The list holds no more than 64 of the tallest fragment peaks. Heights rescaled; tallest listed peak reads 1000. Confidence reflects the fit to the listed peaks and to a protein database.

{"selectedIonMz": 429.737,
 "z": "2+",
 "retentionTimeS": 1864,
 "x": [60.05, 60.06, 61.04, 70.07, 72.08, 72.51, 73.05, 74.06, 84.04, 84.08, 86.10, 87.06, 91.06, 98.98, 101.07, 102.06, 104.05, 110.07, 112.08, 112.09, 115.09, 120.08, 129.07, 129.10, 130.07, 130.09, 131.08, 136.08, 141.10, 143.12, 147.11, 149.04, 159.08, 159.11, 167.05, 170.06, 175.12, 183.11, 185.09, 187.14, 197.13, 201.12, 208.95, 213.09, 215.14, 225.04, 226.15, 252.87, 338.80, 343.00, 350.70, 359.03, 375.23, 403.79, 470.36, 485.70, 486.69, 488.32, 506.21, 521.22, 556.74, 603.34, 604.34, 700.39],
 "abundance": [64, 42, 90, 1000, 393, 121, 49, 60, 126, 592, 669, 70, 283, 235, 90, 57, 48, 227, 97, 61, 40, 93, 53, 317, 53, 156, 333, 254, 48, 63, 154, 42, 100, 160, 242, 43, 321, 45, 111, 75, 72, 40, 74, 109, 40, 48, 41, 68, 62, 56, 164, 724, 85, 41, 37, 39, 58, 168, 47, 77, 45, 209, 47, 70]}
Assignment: SAPDLSLR
Confidence: near certain, 98%
Mods: none
Elemental formula: C36H63N11O13
Share of listed intensity explained: 34%
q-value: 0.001
Species: Nitrospira moscoviensis
Measured neutral mass: 857.459 Da
Order taken from the database: S1-A2, S6-L7
Fragment matches: 60.05 -> a1, 70.07 -> Imm-P, 86.10 -> Imm-L/I, 112.09 -> Imm-R-NH3, 131.08 -> a2, 159.08 -> b2, 175.12 -> y1, 350.70 -> y6++, 375.23 -> y3, 488.32 -> y4, 603.34 -> y5, 700.39 -> y6

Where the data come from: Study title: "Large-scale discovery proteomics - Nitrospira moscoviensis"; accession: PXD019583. The specimen is from Nitrospira moscoviensis. Sample conditions: run type: fraction series; strain: M-1; genome: NZ_CP011801.1; material: cells; medium: NOB mineral salts medium with nitrite; setting: membrane bioreactor, steady state; extract: soluble protein fraction, high pH reversed-phase fractionated; fraction: high pH fraction 3. Digested with trypsin. Data were collected on Q Exactive.